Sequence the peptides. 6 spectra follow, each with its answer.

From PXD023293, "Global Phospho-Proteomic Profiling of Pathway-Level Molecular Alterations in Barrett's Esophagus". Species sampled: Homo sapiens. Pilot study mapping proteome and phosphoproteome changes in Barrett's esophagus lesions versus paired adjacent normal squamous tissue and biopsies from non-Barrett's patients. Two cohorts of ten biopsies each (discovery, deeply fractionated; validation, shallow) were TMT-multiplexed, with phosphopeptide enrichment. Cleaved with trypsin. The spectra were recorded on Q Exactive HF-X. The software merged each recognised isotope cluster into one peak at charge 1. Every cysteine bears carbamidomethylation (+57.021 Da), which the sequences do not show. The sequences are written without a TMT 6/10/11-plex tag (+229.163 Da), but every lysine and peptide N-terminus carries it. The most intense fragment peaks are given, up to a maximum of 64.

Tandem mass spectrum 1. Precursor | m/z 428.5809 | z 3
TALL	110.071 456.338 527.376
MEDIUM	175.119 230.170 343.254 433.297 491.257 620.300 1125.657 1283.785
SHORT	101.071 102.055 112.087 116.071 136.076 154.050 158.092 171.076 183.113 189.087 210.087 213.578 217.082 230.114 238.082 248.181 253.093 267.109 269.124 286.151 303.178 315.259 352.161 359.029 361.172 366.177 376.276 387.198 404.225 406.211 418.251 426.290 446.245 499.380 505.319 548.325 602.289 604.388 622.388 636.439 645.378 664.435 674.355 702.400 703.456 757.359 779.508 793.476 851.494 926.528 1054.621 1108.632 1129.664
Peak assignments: 175.12 y1+, 303.18 y2+, 404.23 y3+, 491.26 y4+, 620.30 y5+, 757.36 y6+, 343.25 b1+, 456.34 b2+, 527.38 b3+, 664.44 b4+, 793.48 b5+, 158.09 y1-NH3+, 286.15 y2-NH3+, 387.20 y3-NH3+, 602.29 y5-H2O+, 315.26 a1+, 499.38 a3+, 636.44 a4+, 171.08 int(ST-H2O), 189.09 int(ST), 217.08 int(ES), 230.11 int(TQ), 267.11 int(HE), 101.07 Imm-Q, 102.06 Imm-E, 110.07 Imm-H, 112.09 Imm-R-NH3, 230.17 intact tag
Proposed peptide: LLAHESTQR, secure
Observed mass: 1282.721 Da

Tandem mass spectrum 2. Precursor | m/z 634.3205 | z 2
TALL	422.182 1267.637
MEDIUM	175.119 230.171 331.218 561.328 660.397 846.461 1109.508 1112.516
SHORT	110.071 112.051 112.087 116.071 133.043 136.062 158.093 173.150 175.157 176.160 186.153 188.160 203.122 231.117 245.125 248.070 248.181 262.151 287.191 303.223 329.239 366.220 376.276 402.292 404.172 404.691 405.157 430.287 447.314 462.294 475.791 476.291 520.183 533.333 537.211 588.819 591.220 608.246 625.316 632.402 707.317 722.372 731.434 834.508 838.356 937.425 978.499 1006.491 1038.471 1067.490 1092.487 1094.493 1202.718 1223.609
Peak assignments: 175.12 y1+, 262.15 y2+, 422.18 y3+, 537.21 y4+, 608.25 y5+, 707.32 y6+, 838.36 y7+, 937.43 y8+, 331.22 b1+, 430.29 b2+, 561.33 b3+, 660.40 b4+, 731.43 b5+, 846.46 b6+, 1006.49 b7+, 158.09 y1-NH3+, 245.13 y2-NH3+, 404.17 y3-H2O+, 405.16 y3-NH3+, 520.18 y4-NH3+, 591.22 y5-NH3+, 303.22 a1+, 402.29 a2+, 533.33 a3+, 632.40 a4+, 978.50 a7+, 625.32 p-H2O++, 1267.64 p+, 112.09 Imm-R-NH3, 133.04 Imm-C(cam), 230.17 intact tag
Proposed peptide: TVMVADCSR, secure
Observed mass: 1266.626 Da

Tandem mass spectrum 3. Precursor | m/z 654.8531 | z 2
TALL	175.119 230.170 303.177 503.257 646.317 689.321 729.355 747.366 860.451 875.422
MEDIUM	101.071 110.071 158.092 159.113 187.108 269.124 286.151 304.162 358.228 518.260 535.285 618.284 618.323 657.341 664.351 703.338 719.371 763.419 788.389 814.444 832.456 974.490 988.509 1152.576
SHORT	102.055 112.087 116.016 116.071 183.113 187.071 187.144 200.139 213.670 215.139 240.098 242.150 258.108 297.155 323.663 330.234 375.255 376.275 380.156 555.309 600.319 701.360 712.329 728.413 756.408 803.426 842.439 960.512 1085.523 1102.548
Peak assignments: 175.12 y1+, 304.16 y2+, 803.43 y7+, 664.35 b4+, 763.42 b5+, 158.09 y1-NH3+, 286.15 y2-H2O+, 102.06 Imm-E, 112.09 Imm-R-NH3, 230.17 intact tag
Proposed peptide: FEASVIEER, probable
Observed mass: 1307.692 Da

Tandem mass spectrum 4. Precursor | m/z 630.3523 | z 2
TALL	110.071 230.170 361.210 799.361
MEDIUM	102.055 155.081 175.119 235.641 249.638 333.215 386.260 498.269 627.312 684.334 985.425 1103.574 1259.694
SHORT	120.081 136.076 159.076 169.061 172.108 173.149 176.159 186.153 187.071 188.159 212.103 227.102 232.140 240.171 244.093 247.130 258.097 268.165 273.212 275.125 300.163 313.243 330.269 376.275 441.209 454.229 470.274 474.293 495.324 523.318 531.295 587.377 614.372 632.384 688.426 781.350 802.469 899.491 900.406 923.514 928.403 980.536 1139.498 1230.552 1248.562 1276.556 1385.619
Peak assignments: 175.12 y1+, 232.14 y2+, 899.49 y8+, 361.21 b1+, 474.29 b2+, 587.38 b3+, 688.43 b4+, 802.47 b5+, 441.21 y4-NH3+, 333.22 a1+, 1259.69 p+, 102.06 Imm-E, 230.17 intact tag
Proposed peptide: MILTNPEGR, probable
Observed mass: 1258.690 Da

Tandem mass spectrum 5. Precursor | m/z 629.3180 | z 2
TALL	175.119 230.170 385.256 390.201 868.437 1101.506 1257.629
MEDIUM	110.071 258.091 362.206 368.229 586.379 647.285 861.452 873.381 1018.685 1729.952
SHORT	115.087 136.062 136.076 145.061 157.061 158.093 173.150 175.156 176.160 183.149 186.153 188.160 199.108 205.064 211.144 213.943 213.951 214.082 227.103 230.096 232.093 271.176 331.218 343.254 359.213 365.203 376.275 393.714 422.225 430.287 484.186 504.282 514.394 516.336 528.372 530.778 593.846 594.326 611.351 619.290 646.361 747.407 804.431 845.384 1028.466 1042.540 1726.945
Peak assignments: 175.12 y1+, 385.26 y3+, 611.35 y5+, 868.44 y7+, 390.20 b1+, 647.29 b3+, 873.38 b5+, 158.09 y1-NH3+, 271.18 y2-NH3+, 368.23 y3-NH3+, 594.33 y5-NH3+, 362.21 a1+, 619.29 a3+, 845.38 a5+, 1257.63 p+, 484.19 int(PCPE), 230.17 intact tag
Proposed peptide: CPCPEPLR, probable
Observed mass: 1256.621 Da

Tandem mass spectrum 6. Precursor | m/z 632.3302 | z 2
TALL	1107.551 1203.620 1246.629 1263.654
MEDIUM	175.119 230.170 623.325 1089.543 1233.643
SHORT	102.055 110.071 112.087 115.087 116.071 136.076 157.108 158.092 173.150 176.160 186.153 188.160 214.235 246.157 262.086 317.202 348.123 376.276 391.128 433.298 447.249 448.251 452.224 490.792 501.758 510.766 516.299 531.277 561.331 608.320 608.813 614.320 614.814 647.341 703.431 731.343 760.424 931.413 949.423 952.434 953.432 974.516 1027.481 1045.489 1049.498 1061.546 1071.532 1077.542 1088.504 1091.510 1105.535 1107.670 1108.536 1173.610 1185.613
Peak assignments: 175.12 y1+, 246.16 y2+, 317.20 b1+, 516.30 b3+, 647.34 b4+, 760.42 b5+, 1089.54 b8+, 157.11 y1-H2O+, 158.09 y1-NH3+, 731.34 y6-NH3+, 1071.53 b8-H2O+, 1061.55 a8+, 623.33 p-H2O++, 1263.65 p+, 102.06 Imm-E, 112.09 Imm-R-NH3, 230.17 intact tag
Proposed peptide: SAQMLEEAR, secure
Observed mass: 1262.646 Da